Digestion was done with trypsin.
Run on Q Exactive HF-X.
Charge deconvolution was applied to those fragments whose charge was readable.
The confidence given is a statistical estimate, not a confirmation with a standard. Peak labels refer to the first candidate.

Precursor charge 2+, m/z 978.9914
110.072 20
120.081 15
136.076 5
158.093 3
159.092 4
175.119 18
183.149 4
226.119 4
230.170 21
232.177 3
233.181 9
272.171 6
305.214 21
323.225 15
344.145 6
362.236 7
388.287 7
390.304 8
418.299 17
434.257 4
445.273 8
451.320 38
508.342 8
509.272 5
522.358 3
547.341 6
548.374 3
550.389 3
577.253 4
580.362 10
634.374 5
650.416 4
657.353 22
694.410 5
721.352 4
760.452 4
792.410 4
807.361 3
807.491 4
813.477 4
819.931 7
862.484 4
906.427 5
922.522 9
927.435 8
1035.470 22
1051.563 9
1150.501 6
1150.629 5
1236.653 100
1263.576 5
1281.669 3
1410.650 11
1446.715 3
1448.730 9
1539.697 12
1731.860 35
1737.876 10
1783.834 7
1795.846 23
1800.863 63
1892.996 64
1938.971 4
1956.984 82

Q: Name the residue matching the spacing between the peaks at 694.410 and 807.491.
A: The separation is 113.081, consistent with leucine or isoleucine (L/I) at residue mass 113.084.

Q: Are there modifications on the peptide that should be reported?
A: Yes. To be listed: a TMTpro tag on the N-terminus and carbamidomethylation on C12.

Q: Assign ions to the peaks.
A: 120.081 immonium F, 158.093 y(1)-NH3, 175.119 y(1), 305.214 cleaved tag, 344.145 internal DEV, 390.304 a(1), 418.299 b(1), 547.341 b(2), 577.253 y(5), 694.410 b(3), 807.361 y(7), 807.491 b(4), 906.427 y(8), 922.522 b(5), 1035.470 y(9), 1051.563 b(6), 1150.501 y(10), 1150.629 b(7), 1263.576 y(11), 1281.669 b(8), 1410.650 y(12), 1539.697 y(13), 1956.984 parent

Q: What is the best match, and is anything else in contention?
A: [TMTpro]-IEFLDEVMVGAC[Carbamidomethyl]NR - 99%

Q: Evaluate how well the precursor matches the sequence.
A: Compared with the calculated m/z (978.9958), the error amounts to -4.4 ppm.